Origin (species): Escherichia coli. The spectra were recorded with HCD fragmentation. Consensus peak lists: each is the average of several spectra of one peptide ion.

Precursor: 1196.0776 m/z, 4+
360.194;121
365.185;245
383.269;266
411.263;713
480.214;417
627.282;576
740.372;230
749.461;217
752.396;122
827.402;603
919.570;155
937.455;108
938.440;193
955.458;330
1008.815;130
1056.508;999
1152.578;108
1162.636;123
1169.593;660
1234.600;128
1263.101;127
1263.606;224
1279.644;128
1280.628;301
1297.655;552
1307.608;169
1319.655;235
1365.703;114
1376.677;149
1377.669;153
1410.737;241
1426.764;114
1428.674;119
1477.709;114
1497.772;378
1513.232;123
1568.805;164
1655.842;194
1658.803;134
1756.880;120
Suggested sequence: SPLLPQLGLGADYTYSN[Deamidated]GYRDANGINSN[Deamidated]ATSASLQLTQSIFDMSK (30%); else SPLLPQLGLGADYTYSNGYRDAN[Deamidated]GINSN[Deamidated]ATSASLQLTQSIFDMSK (25%); else SPLLPQLGLGADYTYSN[Deamidated]GYRDANGIN[Deamidated]SNATSASLQLTQSIFDMSK (15%); else SPLLPQLGLGADYTYSNGYRDAN[Deamidated]GIN[Deamidated]SNATSASLQLTQSIFDMSK (15%)
Localization is not certain.
Peak identities under the best match: y3 (365.185); y4 (480.214); y5 (627.282); y6 (740.372); y7 (827.402); y8 (955.458); y9 (1056.508); y10 (1169.593); y11 (1297.655); y12 (1410.737); y13 (1497.772); y14 (1568.805); y15 (1655.842); y16 (1756.880); y25^2 (1307.608); b4 (411.263); b7 (749.461); b9 (919.570); b12 (1162.636); b14 (1426.764); b23^2 (1234.600); b24^2 (1263.101); b25^2 (1319.655); b26^2 (1376.677); b28^2 (1477.709); b29^2 (1513.232); y8-H2O (937.455); y8-NH3 (938.440); y10-NH3 (1152.578); y11-H2O (1279.644); y11-NH3 (1280.628); a4 (383.269); b24^2 iso1 (1263.606)